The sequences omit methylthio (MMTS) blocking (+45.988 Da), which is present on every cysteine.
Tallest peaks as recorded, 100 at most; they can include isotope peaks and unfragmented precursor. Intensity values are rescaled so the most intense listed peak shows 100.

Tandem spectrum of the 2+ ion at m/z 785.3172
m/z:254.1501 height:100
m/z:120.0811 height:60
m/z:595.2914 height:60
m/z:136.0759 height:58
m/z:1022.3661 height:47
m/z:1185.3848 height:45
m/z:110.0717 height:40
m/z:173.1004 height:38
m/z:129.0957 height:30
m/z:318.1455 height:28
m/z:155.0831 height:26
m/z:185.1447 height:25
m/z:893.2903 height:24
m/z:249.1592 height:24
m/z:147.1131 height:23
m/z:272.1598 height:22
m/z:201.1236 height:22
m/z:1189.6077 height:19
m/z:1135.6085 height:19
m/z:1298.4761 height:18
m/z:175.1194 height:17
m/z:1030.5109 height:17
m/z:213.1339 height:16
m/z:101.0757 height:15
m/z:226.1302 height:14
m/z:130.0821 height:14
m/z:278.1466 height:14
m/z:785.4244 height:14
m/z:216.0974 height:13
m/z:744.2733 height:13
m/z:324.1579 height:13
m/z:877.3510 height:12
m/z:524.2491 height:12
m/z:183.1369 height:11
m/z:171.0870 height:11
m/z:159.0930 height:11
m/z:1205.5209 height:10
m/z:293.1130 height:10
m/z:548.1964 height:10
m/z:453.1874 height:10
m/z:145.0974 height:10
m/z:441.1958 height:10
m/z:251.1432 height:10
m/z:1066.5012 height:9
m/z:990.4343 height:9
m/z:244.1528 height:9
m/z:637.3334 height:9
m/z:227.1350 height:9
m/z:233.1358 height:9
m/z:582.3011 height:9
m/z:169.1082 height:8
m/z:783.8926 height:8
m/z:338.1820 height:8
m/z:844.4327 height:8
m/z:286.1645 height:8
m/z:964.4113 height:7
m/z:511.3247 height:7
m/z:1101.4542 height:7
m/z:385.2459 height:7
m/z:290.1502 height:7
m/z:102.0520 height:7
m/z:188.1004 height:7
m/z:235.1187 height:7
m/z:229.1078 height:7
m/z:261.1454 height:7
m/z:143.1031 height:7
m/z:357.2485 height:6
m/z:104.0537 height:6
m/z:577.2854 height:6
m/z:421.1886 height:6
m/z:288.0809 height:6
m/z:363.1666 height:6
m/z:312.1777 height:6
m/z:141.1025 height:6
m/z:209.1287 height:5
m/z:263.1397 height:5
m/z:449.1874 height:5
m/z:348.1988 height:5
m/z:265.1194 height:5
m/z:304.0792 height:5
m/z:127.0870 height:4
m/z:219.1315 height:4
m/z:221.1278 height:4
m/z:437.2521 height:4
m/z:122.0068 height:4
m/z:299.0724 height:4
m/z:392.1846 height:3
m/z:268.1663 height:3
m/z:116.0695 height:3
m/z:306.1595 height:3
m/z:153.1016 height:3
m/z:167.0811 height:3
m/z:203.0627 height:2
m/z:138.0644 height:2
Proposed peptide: ATVLYECCPGYMK (99%)
Modified residues: only the fixed ones
Theoretical neutral mass: 1568.6206 Da
Share of listed intensity explained: 35%
Order taken from the database: A1-V3, Y5-E6, P9-M12
Peak annotations: 147.1131 -> y1, 595.2914 -> y5, 744.2733 -> y6, 893.2903 -> y7, 1185.3848 -> y9, 1298.4761 -> y10, 272.1598 -> b3, 385.2459 -> b4, 155.0831 -> b2-18, 254.1501 -> b3-18, 145.0974 -> a2, 357.2485 -> a4, 304.0792 -> int. CPG, 318.1455 -> int. PGY, 449.1874 -> int. PGYM, 104.0537 -> imm. M, 136.0759 -> imm. Y

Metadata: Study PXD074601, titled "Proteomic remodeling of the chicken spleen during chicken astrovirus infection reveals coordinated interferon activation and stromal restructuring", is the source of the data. Sampled organism(s): Gallus gallus. Conditions of this sample: strain: specific-pathogen-free White Leghorn; material: spleen; time: 4 days post-infection. Digestion was done with trypsin. For these measurements the instrument was Q Exactive.